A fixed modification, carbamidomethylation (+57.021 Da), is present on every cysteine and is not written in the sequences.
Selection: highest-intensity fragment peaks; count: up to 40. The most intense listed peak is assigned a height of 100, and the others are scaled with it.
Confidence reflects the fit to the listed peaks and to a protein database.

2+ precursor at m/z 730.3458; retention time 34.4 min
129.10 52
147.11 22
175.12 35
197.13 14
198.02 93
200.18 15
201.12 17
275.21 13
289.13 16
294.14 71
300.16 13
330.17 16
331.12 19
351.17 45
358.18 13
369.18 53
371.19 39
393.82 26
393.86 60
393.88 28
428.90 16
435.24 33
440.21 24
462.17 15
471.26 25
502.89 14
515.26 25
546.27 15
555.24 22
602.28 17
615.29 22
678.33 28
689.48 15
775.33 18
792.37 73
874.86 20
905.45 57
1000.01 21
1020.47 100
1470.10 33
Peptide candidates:
1) [Gln->pyro-Glu]-QLSGADINNECKK | 0.99
PTMs: cyclisation to pyroglutamate on the N-terminus
Formula: C59H98N18O23S
Calculated monoisotopic mass: 1458.6773 Da
Precursor error: -0.2 ppm
Intensity explained: 56%
Bond coverage: 8 of 12
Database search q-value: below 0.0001
Source protein: Anion exchange protein (G4VMR3)
Location: 1213-1225
Species: Schistosoma mansoni
Order taken from the database: Q1-G4, N9-E10
Annotation: y1 = 147.11 | y2 = 275.21 | y3 = 435.24 | y5 = 678.33 | y6 = 792.37 | y7 = 905.45 | y8 = 1020.47 | y9++ = 546.27 | b4 = 369.18 | b5 = 440.21 | b6 = 555.24 | y1-H2O = 129.10 | y6-NH3 = 775.33 | b3-H2O = 294.14 | b4-H2O = 351.17 | a2 = 197.13 | internal-LS = 201.12 | internal-CK = 289.13 | internal-ADI = 300.16 | internal-SGAD = 331.12

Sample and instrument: Source organism: Schistosoma mansoni. Experimental condition: material: esophageal fragment of adult worm; time: adult, 45 days after mouse infection. Peptides were generated by digestion with trypsin. Tandem mass spectra were obtained on Q Exactive HF.